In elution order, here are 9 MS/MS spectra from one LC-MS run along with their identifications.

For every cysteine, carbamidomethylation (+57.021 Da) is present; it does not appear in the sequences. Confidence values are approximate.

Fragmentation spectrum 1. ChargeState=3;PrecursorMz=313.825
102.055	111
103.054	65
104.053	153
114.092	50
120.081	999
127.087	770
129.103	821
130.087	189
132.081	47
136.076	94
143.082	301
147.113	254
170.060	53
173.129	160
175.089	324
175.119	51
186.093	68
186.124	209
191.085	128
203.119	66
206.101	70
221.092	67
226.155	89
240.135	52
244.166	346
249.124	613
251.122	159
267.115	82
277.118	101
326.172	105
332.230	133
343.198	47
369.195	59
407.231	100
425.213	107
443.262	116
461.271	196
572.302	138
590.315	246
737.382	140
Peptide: AMFEEGKK - confident
Monoisotopic mass: 938.4532 Da; Cleavages seen: 5 of 7; Protein match: Aminotransferase (CD630_28280, Q183R4)
Labelled peaks: 147.11 -> y1 | 332.23 -> y3 | 461.27 -> y4 | 590.32 -> y5 | 737.38 -> y6 | 369.20 -> y6^2+ | 129.10 -> y1-H2O | 130.09 -> y1-NH3 | 443.26 -> y4-H2O | 572.30 -> y5-H2O | 175.09 -> a2 | 102.06 -> Imm-E | 104.05 -> Imm-M | 120.08 -> Imm-F

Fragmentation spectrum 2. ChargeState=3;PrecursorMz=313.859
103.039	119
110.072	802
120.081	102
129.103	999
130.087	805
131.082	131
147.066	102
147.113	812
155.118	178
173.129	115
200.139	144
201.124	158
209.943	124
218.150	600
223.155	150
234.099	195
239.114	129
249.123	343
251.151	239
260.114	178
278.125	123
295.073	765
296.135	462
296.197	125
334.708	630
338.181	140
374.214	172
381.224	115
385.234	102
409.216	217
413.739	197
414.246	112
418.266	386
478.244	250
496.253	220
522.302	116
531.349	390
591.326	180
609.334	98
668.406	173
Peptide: LGTHLSIAK - confident
Monoisotopic mass: 938.5549 Da; Cleavages seen: 8 of 8; Protein match: Probable endonuclease 4 (nfo, Q189A4)
Labelled peaks: 147.11 -> y1 | 218.15 -> y2 | 418.27 -> y4 | 531.35 -> y5 | 668.41 -> y6 | 334.71 -> y6^2+ | 385.23 -> y7^2+ | 413.74 -> y8^2+ | 409.22 -> b4 | 522.30 -> b5 | 609.33 -> b6 | 129.10 -> y1-H2O | 130.09 -> y1-NH3 | 200.14 -> y2-H2O | 201.12 -> y2-NH3 | 591.33 -> b6-H2O | 381.22 -> a4 | 223.16 -> int(HL-CO) | 239.11 -> int(TH) | 251.15 -> int(HL) | 278.13 -> int(GTH-H2O) | 296.14 -> int(GTH) | 338.18 -> int(HLS) | 110.07 -> Imm-H

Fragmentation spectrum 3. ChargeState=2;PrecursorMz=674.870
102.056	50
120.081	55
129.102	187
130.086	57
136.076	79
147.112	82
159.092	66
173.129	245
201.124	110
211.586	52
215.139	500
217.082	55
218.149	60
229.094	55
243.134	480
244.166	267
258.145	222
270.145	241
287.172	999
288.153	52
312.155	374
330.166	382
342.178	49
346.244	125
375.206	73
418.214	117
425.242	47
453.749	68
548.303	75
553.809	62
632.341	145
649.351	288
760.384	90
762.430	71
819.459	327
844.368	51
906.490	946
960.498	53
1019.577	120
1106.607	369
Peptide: LESISGITSDKAK - confident
Monoisotopic mass: 1347.7246 Da; Cleavages seen: 10 of 12; Protein match: Ribonuclease Y (rny, Q18BJ3)
Labelled peaks: 147.11 -> y1 | 218.15 -> y2 | 346.24 -> y3 | 548.30 -> y5 | 649.35 -> y6 | 762.43 -> y7 | 819.46 -> y8 | 906.49 -> y9 | 453.75 -> y9^2+ | 1019.58 -> y10 | 1106.61 -> y11 | 553.81 -> y11^2+ | 243.13 -> b2 | 330.17 -> b3 | 129.10 -> y1-H2O | 130.09 -> y1-NH3 | 201.12 -> y2-NH3 | 312.16 -> b3-H2O | 425.24 -> b4-H2O | 215.14 -> a2 | 217.08 -> int(ES) | 258.15 -> int(ISG) | 102.06 -> Imm-E

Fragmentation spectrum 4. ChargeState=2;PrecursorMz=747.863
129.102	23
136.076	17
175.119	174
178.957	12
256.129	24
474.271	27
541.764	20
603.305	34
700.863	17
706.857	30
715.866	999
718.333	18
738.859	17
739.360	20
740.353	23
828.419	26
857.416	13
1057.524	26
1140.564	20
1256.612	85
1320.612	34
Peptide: SSVM[+15.9949]SIRDEIADR - fairly confident
Monoisotopic mass: 1493.7144 Da; Cleavages seen: 4 of 12; Protein match: Cytosol non-specific dipeptidase (pepD, Q189Q4)
Labelled peaks: 175.12 -> y1 | 474.27 -> y4 | 603.31 -> y5 | 718.33 -> y6 | 1320.61 -> b12 | 857.42 -> y7-NH3 | 1057.52 -> y9-NH3 | 256.13 -> b3-H2O | 828.42 -> b8-CH4SO | 1256.61 -> b12-CH4SO | 715.87 -> prec-CH4SO^2+ | 738.86 -> prec-H2O^2+ | 739.36 -> prec-NH3^2+

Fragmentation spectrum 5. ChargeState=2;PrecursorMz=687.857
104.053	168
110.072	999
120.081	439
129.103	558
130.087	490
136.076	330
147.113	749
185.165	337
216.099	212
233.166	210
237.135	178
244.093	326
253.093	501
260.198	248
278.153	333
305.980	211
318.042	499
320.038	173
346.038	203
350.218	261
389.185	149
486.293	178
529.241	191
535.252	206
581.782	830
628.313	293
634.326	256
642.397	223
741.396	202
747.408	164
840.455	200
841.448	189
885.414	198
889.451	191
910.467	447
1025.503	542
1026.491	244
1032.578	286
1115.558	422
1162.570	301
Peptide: IVHDYLVQEMK - confident
Monoisotopic mass: 1373.7013 Da; Cleavages seen: 8 of 10; Protein match: Aminotransferase (CD630_25150, Q182K1)
Labelled peaks: 147.11 -> y1 | 278.15 -> y2 | 535.25 -> y4 | 634.33 -> y5 | 747.41 -> y6 | 910.47 -> y7 | 1025.50 -> y8 | 1162.57 -> y9 | 581.78 -> y9^2+ | 350.22 -> b3 | 628.31 -> b5 | 741.40 -> b6 | 840.46 -> b7 | 129.10 -> y1-H2O | 130.09 -> y1-NH3 | 389.19 -> y3-H2O | 185.17 -> a2 | 237.14 -> int(VH) | 253.09 -> int(HD) | 529.24 -> int(HDYL) | 104.05 -> Imm-M | 110.07 -> Imm-H | 136.08 -> Imm-Y

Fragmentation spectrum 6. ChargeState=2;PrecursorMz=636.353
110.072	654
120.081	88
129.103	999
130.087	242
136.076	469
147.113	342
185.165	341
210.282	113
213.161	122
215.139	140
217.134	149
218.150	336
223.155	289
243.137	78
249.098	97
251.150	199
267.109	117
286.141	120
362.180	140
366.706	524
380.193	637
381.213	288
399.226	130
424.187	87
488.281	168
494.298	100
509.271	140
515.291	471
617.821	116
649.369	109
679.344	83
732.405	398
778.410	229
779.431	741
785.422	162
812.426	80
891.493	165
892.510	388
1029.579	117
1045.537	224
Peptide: LEHIGEVLYAK - confident
Monoisotopic mass: 1270.6921 Da; Cleavages seen: 8 of 10; Protein match: CO-methylating acetyl-CoA synthase (CD630_07280, Q189S5)
Labelled peaks: 147.11 -> y1 | 218.15 -> y2 | 381.21 -> y3 | 494.30 -> y4 | 779.43 -> y7 | 892.51 -> y8 | 1029.58 -> y9 | 515.29 -> y9^2+ | 243.14 -> b2 | 380.19 -> b3 | 679.34 -> b6 | 778.41 -> b7 | 891.49 -> b8 | 129.10 -> y1-H2O | 130.09 -> y1-NH3 | 362.18 -> b3-H2O | 215.14 -> a2 | 185.17 -> int(VL-CO) | 213.16 -> int(VL) | 223.16 -> int(HI-CO) | 249.10 -> int(EH-H2O) | 251.15 -> int(HI) | 267.11 -> int(EH) | 286.14 -> int(GEV) | 399.23 -> int(IGEV) | 110.07 -> Imm-H | 136.08 -> Imm-Y

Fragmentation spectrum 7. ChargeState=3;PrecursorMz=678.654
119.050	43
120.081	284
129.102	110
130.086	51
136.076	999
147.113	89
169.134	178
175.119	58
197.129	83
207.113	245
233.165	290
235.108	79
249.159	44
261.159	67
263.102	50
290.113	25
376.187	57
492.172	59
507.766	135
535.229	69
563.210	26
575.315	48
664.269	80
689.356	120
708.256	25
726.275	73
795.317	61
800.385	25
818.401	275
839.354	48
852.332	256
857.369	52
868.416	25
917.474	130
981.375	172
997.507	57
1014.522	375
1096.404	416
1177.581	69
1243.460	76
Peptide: AYSDGSYIYPVENSNNIK - fairly confident
Monoisotopic mass: 2032.9378 Da; Cleavages seen: 8 of 17; Protein match: Iron-sulfur cluster carrier protein (CD630_17300, Q186T9)
Labelled peaks: 147.11 -> y1 | 575.32 -> y5 | 689.36 -> y6 | 818.40 -> y7 | 917.47 -> y8 | 1014.52 -> y9 | 507.77 -> y9^2+ | 1177.58 -> y10 | 235.11 -> b2 | 857.37 -> b8 | 129.10 -> y1-H2O | 130.09 -> y1-NH3 | 800.39 -> y7-H2O | 563.21 -> b6-H2O | 726.28 -> b7-H2O | 839.35 -> b8-H2O | 207.11 -> a2 | 169.13 -> int(PV-CO) | 197.13 -> int(PV) | 136.08 -> Imm-Y
Likely also present: LFDEGMECEAR/2 at m/z 678.78, with 175.12 -> y1 | 261.16 -> b2 | 376.19 -> b3 | 535.23 -> y4 | 664.27 -> y5 | 795.32 -> y6 | 852.33 -> y7 | 981.38 -> y8 | 1096.40 -> y9

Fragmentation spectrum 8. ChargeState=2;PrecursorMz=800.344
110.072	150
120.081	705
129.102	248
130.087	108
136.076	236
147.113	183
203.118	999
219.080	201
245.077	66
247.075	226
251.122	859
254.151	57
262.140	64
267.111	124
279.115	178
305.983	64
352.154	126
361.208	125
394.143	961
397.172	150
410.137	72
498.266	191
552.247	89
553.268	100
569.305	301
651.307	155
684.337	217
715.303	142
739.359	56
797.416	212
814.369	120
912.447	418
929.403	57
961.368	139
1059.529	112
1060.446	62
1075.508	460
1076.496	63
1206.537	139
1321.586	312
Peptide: FMDMYDLDAHVDK - confident
Monoisotopic mass: 1598.6745 Da; Cleavages seen: 11 of 12; Protein match: Aminotransferase (CD630_36640, Q181R8)
Labelled peaks: 147.11 -> y1 | 262.14 -> y2 | 361.21 -> y3 | 498.27 -> y4 | 569.31 -> y5 | 684.34 -> y6 | 797.42 -> y7 | 912.45 -> y8 | 1075.51 -> y9 | 1206.54 -> y10 | 1321.59 -> y11 | 279.12 -> b2 | 394.14 -> b3 | 129.10 -> y1-H2O | 130.09 -> y1-NH3 | 251.12 -> a2 | 219.08 -> int(MD-CO) | 247.08 -> int(MD) | 410.14 -> int(DMY) | 110.07 -> Imm-H | 120.08 -> Imm-F | 136.08 -> Imm-Y

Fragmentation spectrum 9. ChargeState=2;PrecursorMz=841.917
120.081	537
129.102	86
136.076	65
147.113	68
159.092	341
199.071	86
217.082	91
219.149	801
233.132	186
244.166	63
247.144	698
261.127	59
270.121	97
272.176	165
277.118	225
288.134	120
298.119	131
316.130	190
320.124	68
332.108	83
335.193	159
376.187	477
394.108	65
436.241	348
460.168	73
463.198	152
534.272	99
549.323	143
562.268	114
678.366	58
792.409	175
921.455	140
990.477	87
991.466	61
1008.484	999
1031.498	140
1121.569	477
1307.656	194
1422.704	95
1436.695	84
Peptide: VFEWISENEITSTK - confident
Monoisotopic mass: 1681.8199 Da; Cleavages seen: 11 of 13; Protein match: Acyl-CoA thioesterase (CD630_19660, Q187S7)
Labelled peaks: 147.11 -> y1 | 335.19 -> y3 | 436.24 -> y4 | 549.32 -> y5 | 678.37 -> y6 | 792.41 -> y7 | 921.46 -> y8 | 1008.48 -> y9 | 1121.57 -> y10 | 1307.66 -> y11 | 1436.70 -> y12 | 247.14 -> b2 | 376.19 -> b3 | 562.27 -> b4 | 129.10 -> y1-H2O | 990.48 -> y9-H2O | 991.47 -> y9-NH3 | 219.15 -> a2 | 534.27 -> a4 | 199.07 -> int(SE-H2O) | 217.08 -> int(SE) | 277.12 -> int(FE) | 288.13 -> int(EW-CO) | 298.12 -> int(EW-H2O) | 316.13 -> int(EW) | 460.17 -> int(SENE) | 463.20 -> int(FEW) | 120.08 -> Imm-F | 159.09 -> Imm-W

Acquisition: Sample organism: Clostridioides difficile 630. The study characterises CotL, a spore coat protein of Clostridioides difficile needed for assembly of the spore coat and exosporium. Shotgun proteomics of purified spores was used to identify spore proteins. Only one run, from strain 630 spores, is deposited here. Spore protein pellets in 8 M urea/100 mM NH4HCO3, sonicated, reduced (TCEP), alkylated (iodoacetamide), digested with Lys-C then trypsin, C18 desalted; nLC-1000 coupled to Q Exactive HF, DDA. Experimental condition: strain: 630; material: spores; extract: total spore proteins, urea 8 M. The peptides come from proteins digested with trypsin. MS instrument: Q Exactive HF | fragmentation: HCD.